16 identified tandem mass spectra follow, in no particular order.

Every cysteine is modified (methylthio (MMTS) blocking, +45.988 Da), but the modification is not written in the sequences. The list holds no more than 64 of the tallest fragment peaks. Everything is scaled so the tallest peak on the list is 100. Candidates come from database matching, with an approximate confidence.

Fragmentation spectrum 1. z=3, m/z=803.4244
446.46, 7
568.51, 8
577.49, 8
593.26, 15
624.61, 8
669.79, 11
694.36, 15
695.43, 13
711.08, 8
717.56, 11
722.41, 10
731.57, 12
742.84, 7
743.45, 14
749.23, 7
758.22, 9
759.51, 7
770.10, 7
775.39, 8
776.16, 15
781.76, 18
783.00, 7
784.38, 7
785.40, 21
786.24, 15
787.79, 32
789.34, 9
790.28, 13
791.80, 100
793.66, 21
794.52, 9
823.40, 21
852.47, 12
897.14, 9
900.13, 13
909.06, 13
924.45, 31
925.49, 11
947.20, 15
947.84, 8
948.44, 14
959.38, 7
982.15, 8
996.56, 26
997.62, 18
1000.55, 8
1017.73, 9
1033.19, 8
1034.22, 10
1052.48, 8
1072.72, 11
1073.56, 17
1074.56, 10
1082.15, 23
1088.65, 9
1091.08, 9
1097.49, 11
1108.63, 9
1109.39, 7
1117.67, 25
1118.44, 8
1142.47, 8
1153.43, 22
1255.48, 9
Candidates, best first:
#1 FNADTLKPLAALTQTETM(ox)TVAR, 0.99
Calculated mass: 2407.2417 Da
Assignments: y5 = 593.26; y6 = 694.36; y7 = 823.40; y8 = 924.45; y9 = 1052.48; y10 = 1153.43; b9 = 1000.55; b11 = 1142.47; b14²⁺ = 742.84; b15²⁺ = 793.66; b18²⁺ = 982.15; b20²⁺ = 1082.15; b21²⁺ = 1117.67; b15-H2O²⁺ = 784.38; b21-H2O²⁺ = 1108.63; y12²⁺ or b13-H2O²⁺ = 669.79; y8 M+1 = 925.49

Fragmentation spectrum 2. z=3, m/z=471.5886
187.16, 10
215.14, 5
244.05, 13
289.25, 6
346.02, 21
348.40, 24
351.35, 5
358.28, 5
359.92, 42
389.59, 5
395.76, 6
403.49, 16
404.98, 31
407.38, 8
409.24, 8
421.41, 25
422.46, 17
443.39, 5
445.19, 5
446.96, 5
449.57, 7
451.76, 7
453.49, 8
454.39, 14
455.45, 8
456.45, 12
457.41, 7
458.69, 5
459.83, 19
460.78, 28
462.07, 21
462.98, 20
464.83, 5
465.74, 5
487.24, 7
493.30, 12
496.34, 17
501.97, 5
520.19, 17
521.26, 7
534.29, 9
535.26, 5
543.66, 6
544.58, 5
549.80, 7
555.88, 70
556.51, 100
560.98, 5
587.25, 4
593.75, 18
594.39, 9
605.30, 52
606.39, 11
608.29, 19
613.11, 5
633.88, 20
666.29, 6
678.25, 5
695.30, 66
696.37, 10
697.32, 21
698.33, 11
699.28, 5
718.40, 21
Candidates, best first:
#1 GIHPTVISDAFQK, 0.99
Calculated mass: 1411.7460 Da
Assignments: y4 = 493.30; y5 = 608.29; y6 = 695.30; y6²⁺ = 348.40; y7²⁺ = 404.98; y8²⁺ = 454.39; b6 = 605.30; b7 = 718.40; b7²⁺ = 359.92; b8²⁺ = 403.49; b9²⁺ = 460.78; b10²⁺ = 496.34; b12²⁺ = 633.88; b6 M+1 = 606.39; y6 M+1 = 696.37

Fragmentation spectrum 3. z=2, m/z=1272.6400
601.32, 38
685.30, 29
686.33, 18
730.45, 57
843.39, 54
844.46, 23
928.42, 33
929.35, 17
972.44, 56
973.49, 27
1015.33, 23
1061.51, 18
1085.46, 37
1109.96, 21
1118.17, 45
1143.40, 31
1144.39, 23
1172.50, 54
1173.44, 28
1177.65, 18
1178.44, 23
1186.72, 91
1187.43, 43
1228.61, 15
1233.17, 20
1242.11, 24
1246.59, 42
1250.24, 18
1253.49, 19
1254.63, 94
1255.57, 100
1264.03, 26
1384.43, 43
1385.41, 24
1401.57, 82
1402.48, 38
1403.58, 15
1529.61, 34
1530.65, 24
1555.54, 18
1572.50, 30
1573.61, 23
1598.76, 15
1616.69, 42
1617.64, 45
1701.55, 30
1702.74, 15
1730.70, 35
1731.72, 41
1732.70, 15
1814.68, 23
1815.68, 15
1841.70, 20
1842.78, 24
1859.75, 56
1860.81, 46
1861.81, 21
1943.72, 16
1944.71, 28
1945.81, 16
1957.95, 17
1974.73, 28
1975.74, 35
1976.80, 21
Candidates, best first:
#1 ATHLFDENSKQTSIEIEQLNAR, 0.99
Calculated mass: 2543.2616 Da
Assignments: y5 = 601.32; y7 = 843.39; y8 = 972.44; y9 = 1085.46; y10 = 1172.50; y12 = 1401.57; y13 = 1529.61; y14 = 1616.69; y15 = 1730.70; y16 = 1859.75; y17 = 1974.73; y18²⁺ = 1061.51; y19²⁺ = 1118.17; y20²⁺ = 1186.72; b6 = 685.30; b8 = 928.42; b9 = 1015.33; b10 = 1143.40; b14 = 1572.50; b15 = 1701.55; b16 = 1814.68; b17 = 1943.72; y14-H2O = 1598.76; y20-H2O²⁺ = 1177.65; b11-H2O = 1253.49; b14-NH3 = 1555.54; y6 or b13²⁺ = 730.45; y7 M+1 = 844.46; b8 M+1 = 929.35; y8 M+1 = 973.49; b10 M+1 = 1144.39; y10 M+1 = 1173.44; y12 M+1 = 1402.48; y13 M+1 = 1530.65; b14 M+1 = 1573.61; y14 M+1 = 1617.64; b15 M+1 = 1702.74; y15 M+1 = 1731.72; b16 M+1 = 1815.68; y16 M+1 = 1860.81; y17 M+1 = 1975.74

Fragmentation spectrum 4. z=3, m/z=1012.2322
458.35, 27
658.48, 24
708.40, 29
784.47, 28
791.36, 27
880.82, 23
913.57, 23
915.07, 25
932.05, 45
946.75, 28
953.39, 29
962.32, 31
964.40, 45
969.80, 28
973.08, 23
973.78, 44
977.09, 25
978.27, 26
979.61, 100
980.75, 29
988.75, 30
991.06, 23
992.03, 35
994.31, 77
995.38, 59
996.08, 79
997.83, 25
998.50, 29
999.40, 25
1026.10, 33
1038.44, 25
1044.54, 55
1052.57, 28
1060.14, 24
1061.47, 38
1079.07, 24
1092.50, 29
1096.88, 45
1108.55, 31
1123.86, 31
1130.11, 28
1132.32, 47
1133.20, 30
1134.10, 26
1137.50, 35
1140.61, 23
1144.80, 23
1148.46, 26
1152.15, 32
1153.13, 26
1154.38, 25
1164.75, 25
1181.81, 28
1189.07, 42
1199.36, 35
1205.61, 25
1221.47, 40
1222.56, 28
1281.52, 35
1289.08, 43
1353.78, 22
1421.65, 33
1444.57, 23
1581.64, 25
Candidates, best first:
#1 (pyro)-QPLPPAALAAMQPALPVSVFPQQQIPITK, 0.90
Calculated mass: 3033.6725 Da
Assignments: y4 = 458.35; y9 = 1052.57; y14²⁺ = 791.36; y17²⁺ = 932.05; y18²⁺ = 996.08; y19²⁺ = 1061.47; y20²⁺ = 1096.88; y22²⁺ = 1189.07; b7 = 658.48; b10 = 913.57; b11 = 1044.54; b20²⁺ = 992.03; b25²⁺ = 1289.08

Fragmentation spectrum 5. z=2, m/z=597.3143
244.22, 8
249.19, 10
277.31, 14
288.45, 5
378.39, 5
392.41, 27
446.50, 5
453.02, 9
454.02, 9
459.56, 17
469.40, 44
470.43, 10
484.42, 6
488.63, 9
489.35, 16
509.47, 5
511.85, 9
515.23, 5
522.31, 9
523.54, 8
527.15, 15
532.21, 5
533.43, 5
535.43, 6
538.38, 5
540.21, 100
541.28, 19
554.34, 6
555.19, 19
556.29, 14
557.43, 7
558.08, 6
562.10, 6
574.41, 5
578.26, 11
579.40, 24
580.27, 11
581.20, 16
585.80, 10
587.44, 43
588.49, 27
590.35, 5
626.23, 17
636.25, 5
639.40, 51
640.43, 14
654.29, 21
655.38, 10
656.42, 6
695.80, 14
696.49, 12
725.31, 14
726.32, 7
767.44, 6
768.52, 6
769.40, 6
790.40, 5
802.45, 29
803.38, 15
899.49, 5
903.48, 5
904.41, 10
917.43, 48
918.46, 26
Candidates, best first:
#1 FEDYVAPKPK, 0.99
Calculated mass: 1192.6128 Da
Assignments: y2 = 244.22; y4 = 469.40; y5 = 540.21; y6 = 639.40; y7 = 802.45; y8 = 917.43; b4 = 555.19; b5 = 654.29; b6 = 725.31; y8-H2O = 899.49; b5-H2O = 636.25; a2 = 249.19; a4 = 527.15; a5 = 626.23; y4 M+1 = 470.43; y5 M+1 = 541.28; y6 M+1 = 640.43; b5 M+1 = 655.38; b6 M+1 = 726.32; y7 M+1 = 803.38; y8 M+1 = 918.46

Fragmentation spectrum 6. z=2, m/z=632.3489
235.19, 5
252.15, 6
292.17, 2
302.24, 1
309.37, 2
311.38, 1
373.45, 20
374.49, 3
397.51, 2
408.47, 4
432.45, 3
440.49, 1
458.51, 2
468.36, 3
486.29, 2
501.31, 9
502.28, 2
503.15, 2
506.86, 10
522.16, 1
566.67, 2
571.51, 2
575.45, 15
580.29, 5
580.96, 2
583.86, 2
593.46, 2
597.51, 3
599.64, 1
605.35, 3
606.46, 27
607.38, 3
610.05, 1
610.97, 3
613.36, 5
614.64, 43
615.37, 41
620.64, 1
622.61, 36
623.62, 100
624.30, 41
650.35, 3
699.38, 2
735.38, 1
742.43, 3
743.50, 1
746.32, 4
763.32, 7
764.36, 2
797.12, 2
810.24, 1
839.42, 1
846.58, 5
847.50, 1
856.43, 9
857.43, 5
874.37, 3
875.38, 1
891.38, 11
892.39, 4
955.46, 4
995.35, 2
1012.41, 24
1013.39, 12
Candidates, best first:
#1 NHGVNQLKPTR, 0.99
Calculated mass: 1262.6844 Da
Assignments: y4 = 501.31; y5 = 614.64; y6 = 742.43; y7 = 856.43; y8 = 955.46; y9 = 1012.41; y9²⁺ = 506.86; y10²⁺ = 575.45; b2 = 252.15; b6 = 650.35; b7 = 763.32; b8 = 891.38; b2-NH3 = 235.19; b7-NH3 = 746.32; b8-NH3 = 874.37; y3 or b7-H2O²⁺ = 373.45; precursor-H2O²⁺ = 623.62; precursor-NH3²⁺ = 624.30; y4 M+1 = 502.28; y6 M+1 = 743.50; b7 M+1 = 764.36; y7 M+1 = 857.43; b8-NH3 M+1 = 875.38; b8 M+1 = 892.39; y9 M+1 = 1013.39

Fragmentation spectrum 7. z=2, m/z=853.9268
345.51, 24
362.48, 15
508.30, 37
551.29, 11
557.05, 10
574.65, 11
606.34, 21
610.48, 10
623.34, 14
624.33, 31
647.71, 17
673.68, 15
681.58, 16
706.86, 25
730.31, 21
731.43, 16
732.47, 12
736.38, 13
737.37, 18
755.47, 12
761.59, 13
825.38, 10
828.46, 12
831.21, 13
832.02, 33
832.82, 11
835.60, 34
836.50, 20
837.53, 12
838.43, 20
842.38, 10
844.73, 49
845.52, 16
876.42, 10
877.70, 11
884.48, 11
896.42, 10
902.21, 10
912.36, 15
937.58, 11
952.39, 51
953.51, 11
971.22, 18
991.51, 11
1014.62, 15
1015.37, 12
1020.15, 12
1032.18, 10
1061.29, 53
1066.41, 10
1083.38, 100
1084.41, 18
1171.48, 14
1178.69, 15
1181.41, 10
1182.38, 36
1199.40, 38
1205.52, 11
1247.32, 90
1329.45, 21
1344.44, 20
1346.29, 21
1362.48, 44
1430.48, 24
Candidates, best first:
#1 LYTFVMTDLDYPTK, 0.90
Calculated mass: 1705.8273 Da
Assignments: y4 = 508.30; y5 = 623.34; y6 = 736.38; y8 = 952.39; y9 = 1083.38; y10 = 1182.38; y11 = 1329.45; y12 = 1430.48; b5 = 624.33; b6 = 755.47; b8 = 971.22; b10 = 1199.40; b11 = 1362.48; b6-H2O = 737.37; b7-H2O = 838.43; b10-H2O = 1181.41; b11-H2O = 1344.44; b9-H2O or y9-NH3 = 1066.41; precursor-H2O²⁺ = 844.73; y8 M+1 = 953.51

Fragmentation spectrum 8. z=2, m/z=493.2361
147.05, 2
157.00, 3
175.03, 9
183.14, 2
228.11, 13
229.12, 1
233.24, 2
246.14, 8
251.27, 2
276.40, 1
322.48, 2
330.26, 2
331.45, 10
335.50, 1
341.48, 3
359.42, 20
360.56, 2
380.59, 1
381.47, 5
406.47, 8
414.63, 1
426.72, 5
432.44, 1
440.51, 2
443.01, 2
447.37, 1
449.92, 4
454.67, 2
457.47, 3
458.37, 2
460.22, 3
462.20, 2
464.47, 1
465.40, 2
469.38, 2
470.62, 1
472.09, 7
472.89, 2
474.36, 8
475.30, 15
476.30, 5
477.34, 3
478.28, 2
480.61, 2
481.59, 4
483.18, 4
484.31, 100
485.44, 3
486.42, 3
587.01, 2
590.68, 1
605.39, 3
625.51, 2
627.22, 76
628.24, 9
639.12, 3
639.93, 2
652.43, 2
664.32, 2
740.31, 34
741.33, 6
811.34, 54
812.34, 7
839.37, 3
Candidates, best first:
#1 SSAIMDSFK, 0.99
Calculated mass: 984.4586 Da
Assignments: y5 = 627.22; y6 = 740.31; y7 = 811.34; b2 = 175.03; b3 = 246.14; b6 = 605.39; b8 = 839.37; b2-H2O = 157.00; b3-H2O = 228.11; a5 = 462.20; a7 = 664.32; precursor-H2O²⁺ = 484.31; y5 M+1 = 628.24; y6 M+1 = 741.33; y7 M+1 = 812.34

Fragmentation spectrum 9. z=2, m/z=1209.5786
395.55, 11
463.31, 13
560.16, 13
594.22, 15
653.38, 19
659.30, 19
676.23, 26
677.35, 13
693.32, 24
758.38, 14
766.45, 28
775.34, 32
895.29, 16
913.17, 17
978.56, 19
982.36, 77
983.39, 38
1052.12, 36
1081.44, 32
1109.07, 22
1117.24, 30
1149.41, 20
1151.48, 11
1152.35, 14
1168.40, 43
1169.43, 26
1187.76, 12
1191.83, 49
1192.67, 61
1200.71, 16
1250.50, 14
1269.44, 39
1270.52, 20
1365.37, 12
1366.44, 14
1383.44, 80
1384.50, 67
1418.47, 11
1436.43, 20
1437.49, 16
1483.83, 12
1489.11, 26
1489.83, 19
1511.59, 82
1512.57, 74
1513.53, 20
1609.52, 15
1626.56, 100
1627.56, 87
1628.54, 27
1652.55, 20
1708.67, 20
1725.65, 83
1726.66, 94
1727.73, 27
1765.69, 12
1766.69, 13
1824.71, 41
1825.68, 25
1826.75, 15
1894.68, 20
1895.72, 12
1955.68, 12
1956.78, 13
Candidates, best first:
#1 NSNFMVVDKNTSVSEIEETFK, 0.99
Calculated mass: 2417.1421 Da
Assignments: y5 = 653.38; y6 = 766.45; y7 = 895.29; y8 = 982.36; y9 = 1081.44; y10 = 1168.40; y11 = 1269.44; y12 = 1383.44; y13 = 1511.59; y14 = 1626.56; y15 = 1725.65; y16 = 1824.71; y16²⁺ = 913.17; y17 = 1955.68; y17²⁺ = 978.56; y18²⁺ = 1052.12; y19²⁺ = 1109.07; y20²⁺ = 1152.35; b5 = 594.22; b6 = 693.32; b10 = 1149.41; b11 = 1250.50; b13 = 1436.43; b15 = 1652.55; b16 = 1765.69; b17 = 1894.68; y10-NH3 = 1151.48; y12-NH3 = 1366.44; y14-NH3 = 1609.52; y15-NH3 = 1708.67; b6-NH3 = 676.23; b13-H2O = 1418.47; precursor-H2O²⁺ = 1200.71; b6-NH3 M+1 = 677.35; y8 M+1 = 983.39; y10 M+1 = 1169.43; y11 M+1 = 1270.52; y12 M+1 = 1384.50; b13 M+1 = 1437.49; y13 M+1 = 1512.57; y14 M+1 = 1627.56; y15 M+1 = 1726.66; b16 M+1 = 1766.69; y16 M+1 = 1825.68; b17 M+1 = 1895.72; y17 M+1 = 1956.78

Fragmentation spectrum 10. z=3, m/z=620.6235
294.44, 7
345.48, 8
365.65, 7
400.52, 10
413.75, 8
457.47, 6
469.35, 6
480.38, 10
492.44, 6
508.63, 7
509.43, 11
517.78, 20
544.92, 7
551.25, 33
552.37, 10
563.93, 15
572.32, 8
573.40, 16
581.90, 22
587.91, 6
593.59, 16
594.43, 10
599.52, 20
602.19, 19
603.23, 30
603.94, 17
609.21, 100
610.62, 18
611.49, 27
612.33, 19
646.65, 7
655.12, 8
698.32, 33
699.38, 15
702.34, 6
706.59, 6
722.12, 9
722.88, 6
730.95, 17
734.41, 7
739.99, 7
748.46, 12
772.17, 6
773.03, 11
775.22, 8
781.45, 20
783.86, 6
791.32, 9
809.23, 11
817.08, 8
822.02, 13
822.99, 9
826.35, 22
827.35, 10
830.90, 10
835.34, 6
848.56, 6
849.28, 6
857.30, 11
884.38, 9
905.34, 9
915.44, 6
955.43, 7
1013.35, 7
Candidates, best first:
#1 AKVTGYNGNEQM(ox)ADAFK, 0.99
Calculated mass: 1858.8520 Da
Assignments: y4 = 480.38; y5 = 551.25; y6 = 698.32; y7 = 826.35; y7²⁺ = 413.75; y8 = 955.43; y10²⁺ = 563.93; y12²⁺ = 702.34; y13²⁺ = 730.95; y14²⁺ = 781.45; y15²⁺ = 830.90; b7 = 734.41; b8 = 791.32; b9 = 905.34; b10²⁺ = 517.78; b11²⁺ = 581.90; b14²⁺ = 748.46; b15²⁺ = 783.86; b16²⁺ = 857.30; y7-NH3 = 809.23; b6-NH3 = 603.23; y5 M+1 = 552.37; y6 M+1 = 699.38; y7 M+1 = 827.35

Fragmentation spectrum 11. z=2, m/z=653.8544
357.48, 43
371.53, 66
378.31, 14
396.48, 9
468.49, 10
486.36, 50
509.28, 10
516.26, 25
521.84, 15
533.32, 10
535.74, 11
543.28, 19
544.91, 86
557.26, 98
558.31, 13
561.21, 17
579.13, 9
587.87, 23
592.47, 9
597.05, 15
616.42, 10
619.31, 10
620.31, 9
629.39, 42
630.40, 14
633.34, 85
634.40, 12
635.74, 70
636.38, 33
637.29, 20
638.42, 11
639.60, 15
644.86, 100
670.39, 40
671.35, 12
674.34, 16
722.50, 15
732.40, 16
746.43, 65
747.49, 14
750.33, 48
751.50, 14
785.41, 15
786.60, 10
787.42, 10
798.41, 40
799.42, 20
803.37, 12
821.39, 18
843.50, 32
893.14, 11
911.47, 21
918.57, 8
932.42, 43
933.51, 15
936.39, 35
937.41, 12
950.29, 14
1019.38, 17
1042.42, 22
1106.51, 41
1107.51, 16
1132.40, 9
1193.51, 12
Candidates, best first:
#1 LSSSWLFEPLK, 0.99
Calculated mass: 1305.6969 Da
Assignments: y3 = 357.48; y4 = 486.36; y5 = 633.34; y6 = 746.43; y7 = 932.42; y8 = 1019.38; y9 = 1106.51; y10 = 1193.51; b5 = 561.21; b6 = 674.34; b7 = 821.39; b8 = 950.29; b5-H2O = 543.28; b7-H2O = 803.37; precursor-H2O²⁺ = 644.86; y5 M+1 = 634.40; y6 M+1 = 747.49; y7 M+1 = 933.51; y9 M+1 = 1107.51

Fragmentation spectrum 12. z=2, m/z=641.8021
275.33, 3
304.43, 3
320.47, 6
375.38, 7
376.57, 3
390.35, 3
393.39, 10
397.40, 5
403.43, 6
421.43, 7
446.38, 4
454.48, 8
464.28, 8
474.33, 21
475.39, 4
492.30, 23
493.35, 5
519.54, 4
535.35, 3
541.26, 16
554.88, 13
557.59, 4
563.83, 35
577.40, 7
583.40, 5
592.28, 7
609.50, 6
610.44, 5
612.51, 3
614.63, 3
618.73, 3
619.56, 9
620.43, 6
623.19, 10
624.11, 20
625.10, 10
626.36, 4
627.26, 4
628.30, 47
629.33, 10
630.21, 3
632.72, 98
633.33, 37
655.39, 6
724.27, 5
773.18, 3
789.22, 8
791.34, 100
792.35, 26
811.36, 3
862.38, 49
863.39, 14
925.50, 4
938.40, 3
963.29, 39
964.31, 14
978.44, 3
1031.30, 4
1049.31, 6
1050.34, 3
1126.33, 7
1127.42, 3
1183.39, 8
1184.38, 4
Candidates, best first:
#1 VGYTAYSSGYSK, 0.99
Calculated mass: 1281.5877 Da
Assignments: y5 = 541.26; y6 = 628.30; y7 = 791.34; y8 = 862.38; y9 = 963.29; y10²⁺ = 563.83; y11²⁺ = 592.28; b5 = 492.30; b6 = 655.39; b10 = 1049.31; y10-H2O²⁺ = 554.88; b5-H2O = 474.33; b7-H2O = 724.27; b8-H2O = 811.36; a5 = 464.28; precursor-H2O²⁺ = 632.72; b5-H2O M+1 = 475.39; b5 M+1 = 493.35; y6 M+1 = 629.33; y7 M+1 = 792.35; y8 M+1 = 863.39; y9 M+1 = 964.31; b10 M+1 = 1050.34

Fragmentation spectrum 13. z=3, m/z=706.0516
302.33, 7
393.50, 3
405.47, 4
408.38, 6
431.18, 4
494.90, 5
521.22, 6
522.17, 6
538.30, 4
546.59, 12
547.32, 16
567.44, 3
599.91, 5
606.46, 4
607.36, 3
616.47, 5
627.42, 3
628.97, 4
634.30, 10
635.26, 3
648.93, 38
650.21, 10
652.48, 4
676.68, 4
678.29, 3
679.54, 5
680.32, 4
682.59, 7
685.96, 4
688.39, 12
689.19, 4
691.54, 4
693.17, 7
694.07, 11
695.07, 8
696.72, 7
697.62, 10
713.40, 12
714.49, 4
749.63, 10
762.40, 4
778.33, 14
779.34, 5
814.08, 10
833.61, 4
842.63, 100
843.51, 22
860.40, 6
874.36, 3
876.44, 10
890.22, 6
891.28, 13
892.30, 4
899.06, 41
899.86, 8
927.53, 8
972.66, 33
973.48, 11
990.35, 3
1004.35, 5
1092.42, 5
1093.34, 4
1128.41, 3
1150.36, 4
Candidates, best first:
#1 ATFIGEGHTVDKFPLVVASK, 0.99
Calculated mass: 2115.1364 Da
Assignments: y6 = 616.47; y7 = 713.40; y8 = 860.40; y12²⁺ = 652.48; y14²⁺ = 749.63; y15²⁺ = 814.08; y16²⁺ = 842.63; y17²⁺ = 899.06; y18²⁺ = 972.66; y18³⁺ = 648.93; b11 = 1128.41; b12²⁺ = 628.97; y7 M+1 = 714.49

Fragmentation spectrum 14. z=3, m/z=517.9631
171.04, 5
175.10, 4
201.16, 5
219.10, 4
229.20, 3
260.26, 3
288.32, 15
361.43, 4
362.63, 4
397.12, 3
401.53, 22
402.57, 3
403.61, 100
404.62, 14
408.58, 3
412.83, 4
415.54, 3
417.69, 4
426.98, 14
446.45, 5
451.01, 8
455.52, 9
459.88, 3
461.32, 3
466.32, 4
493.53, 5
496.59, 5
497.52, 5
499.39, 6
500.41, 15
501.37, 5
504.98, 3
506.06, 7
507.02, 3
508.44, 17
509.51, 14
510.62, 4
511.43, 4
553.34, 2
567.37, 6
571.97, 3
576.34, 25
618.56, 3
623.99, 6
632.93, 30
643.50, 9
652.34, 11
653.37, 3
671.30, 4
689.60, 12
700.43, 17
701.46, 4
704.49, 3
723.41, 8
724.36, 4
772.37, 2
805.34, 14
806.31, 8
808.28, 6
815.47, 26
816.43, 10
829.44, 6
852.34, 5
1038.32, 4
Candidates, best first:
#1 KPEPTVAEGEILIR, 0.99
Calculated mass: 1550.8668 Da
Assignments: y1 = 175.10; y2 = 288.32; y3²⁺ = 201.16; y5 = 643.50; y6 = 700.43; y7 = 829.44; y8²⁺ = 451.01; y9²⁺ = 500.41; b5 = 553.34; b6 = 652.34; b7 = 723.41; b8²⁺ = 426.98; b9²⁺ = 455.52; b11²⁺ = 576.34; b12²⁺ = 632.93; b13²⁺ = 689.60; b6 M+1 = 653.37; y6 M+1 = 701.46; b7 M+1 = 724.36

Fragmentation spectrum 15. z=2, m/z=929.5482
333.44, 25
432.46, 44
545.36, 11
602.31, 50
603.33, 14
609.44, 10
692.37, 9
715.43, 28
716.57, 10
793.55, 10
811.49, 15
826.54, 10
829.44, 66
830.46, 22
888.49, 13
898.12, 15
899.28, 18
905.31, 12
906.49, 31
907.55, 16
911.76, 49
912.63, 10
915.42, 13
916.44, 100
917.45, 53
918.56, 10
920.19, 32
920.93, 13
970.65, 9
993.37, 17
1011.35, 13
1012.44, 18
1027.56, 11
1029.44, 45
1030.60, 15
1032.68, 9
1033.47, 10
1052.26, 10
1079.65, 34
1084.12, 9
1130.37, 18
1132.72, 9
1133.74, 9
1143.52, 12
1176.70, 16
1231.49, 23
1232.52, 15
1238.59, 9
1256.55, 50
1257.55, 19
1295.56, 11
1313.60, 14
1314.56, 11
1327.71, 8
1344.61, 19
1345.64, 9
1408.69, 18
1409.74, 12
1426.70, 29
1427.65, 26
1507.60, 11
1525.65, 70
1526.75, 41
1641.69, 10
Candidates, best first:
#1 TLVTVLTTLSNIGIVDAK, 0.99
Calculated mass: 1857.0823 Da
Assignments: y5 = 545.36; y6 = 602.31; y7 = 715.43; y9 = 916.44; y10 = 1029.44; y11 = 1130.37; y12 = 1231.49; y13 = 1344.61; b11 = 1143.52; b12 = 1256.55; b13 = 1313.60; b14 = 1426.70; b15 = 1525.65; y9-NH3 = 899.28; b6-H2O = 609.44; b12-H2O = 1238.59; b13-H2O = 1295.56; b14-H2O = 1408.69; b8 or y8 = 829.44; b10-H2O or y10-H2O = 1011.35; precursor-H2O²⁺ = 920.19; y6 M+1 = 603.33; y7 M+1 = 716.57; y9 M+1 = 917.45; y10 M+1 = 1030.60; y12 M+1 = 1232.52; b12 M+1 = 1257.55; b13 M+1 = 1314.56; y13 M+1 = 1345.64; b14-H2O M+1 = 1409.74; b14 M+1 = 1427.65; b15 M+1 = 1526.75

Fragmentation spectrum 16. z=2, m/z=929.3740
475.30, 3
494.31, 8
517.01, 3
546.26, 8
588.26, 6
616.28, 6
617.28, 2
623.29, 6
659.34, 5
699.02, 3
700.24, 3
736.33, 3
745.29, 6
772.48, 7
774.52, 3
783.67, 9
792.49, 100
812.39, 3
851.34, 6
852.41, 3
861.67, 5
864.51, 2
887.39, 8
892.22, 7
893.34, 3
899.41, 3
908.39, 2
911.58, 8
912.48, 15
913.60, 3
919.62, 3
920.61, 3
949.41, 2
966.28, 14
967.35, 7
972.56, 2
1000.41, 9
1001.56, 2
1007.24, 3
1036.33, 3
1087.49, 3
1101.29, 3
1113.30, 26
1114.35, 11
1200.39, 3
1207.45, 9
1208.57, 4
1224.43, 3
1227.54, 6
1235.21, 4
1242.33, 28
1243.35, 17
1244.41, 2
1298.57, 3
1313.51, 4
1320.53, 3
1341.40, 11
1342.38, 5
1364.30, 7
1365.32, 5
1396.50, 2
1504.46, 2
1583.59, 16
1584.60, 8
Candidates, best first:
#1 GFCYVEFDDLESMEK, 0.99
Calculated mass: 1856.7307 Da
Assignments: y4 = 494.31; y5 = 623.29; y6 = 736.33; y7 = 851.34; y8 = 966.28; y9 = 1113.30; y10 = 1242.33; y11 = 1341.40; y12 = 1504.46; b4 = 517.01; b5 = 616.28; b6 = 745.29; b7 = 892.22; b8 = 1007.24; b11 = 1364.30; y10-H2O = 1224.43; a5 = 588.26; a10 = 1207.45; b5 M+1 = 617.28; y7 M+1 = 852.41; b7 M+1 = 893.34; y8 M+1 = 967.35; y9 M+1 = 1114.35; y10 M+1 = 1243.35; y11 M+1 = 1342.38; b11 M+1 = 1365.32

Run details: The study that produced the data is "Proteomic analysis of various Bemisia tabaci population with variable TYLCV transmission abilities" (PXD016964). Sample origin: Bemisia tabaci. Protease for the digest: trypsin. MS/MS acquired on LTQ Orbitrap Velos. Expect fragment mass errors of up to 0.5 m/z.